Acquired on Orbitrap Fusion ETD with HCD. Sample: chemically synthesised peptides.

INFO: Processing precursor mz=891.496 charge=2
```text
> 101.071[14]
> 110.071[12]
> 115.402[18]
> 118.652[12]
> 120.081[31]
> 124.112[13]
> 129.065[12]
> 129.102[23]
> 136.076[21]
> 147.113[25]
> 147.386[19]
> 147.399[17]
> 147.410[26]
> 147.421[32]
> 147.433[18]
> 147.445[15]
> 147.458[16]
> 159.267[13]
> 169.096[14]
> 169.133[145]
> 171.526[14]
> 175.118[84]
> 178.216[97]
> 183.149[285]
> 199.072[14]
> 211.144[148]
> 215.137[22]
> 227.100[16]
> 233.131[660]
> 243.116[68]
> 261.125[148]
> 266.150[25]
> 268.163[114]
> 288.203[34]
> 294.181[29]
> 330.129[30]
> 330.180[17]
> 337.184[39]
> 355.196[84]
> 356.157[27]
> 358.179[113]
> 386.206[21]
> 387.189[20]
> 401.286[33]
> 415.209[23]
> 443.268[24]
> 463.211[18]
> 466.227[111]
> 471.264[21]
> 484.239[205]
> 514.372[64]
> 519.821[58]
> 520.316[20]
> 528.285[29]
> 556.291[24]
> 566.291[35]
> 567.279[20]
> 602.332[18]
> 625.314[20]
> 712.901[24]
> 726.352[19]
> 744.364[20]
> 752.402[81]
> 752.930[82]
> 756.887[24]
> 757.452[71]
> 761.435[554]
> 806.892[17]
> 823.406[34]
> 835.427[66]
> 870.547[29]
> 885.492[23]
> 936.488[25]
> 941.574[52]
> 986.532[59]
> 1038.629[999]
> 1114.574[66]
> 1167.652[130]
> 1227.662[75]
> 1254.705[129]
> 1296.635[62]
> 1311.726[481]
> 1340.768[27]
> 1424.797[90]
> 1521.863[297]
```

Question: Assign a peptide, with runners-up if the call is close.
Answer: M[+15.9949]LPLGSEPALNELLLR 99%

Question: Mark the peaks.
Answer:
PA internal	169.10
y1	175.12
LP-CO internal	183.15
LP internal	211.14
EP internal	227.10
a2	233.13
b2-H2O	243.12
b2	261.13
PLG internal	268.16
y2	288.20
b3-CH4SO	294.18
a3	330.18
PLGS internal	355.20
b3	358.18
LGSE internal	387.19
y3	401.29
a4	443.27
b4	471.26
PLGSE internal	484.24
y4	514.37
y9++	519.82
y9++ 13C	520.32
b5	528.29
y13++	712.90
b7-H2O	726.35
b7	744.36
y14-NH3++	752.93
y6	757.45
y14++	761.44
b8-H2O	823.41
y7	870.55
y8	941.57
y9	1038.63
y11	1254.71
y12	1311.73
y13	1424.80
y14	1521.86

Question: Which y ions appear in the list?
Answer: y1, y2, y3, y4, y6, y7, y8, y9, y11, y12, y13 and y14.

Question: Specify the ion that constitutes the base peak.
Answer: It is y9 at m/z 1038.629: the last 9 residues (PALNELLLR), charge 1+.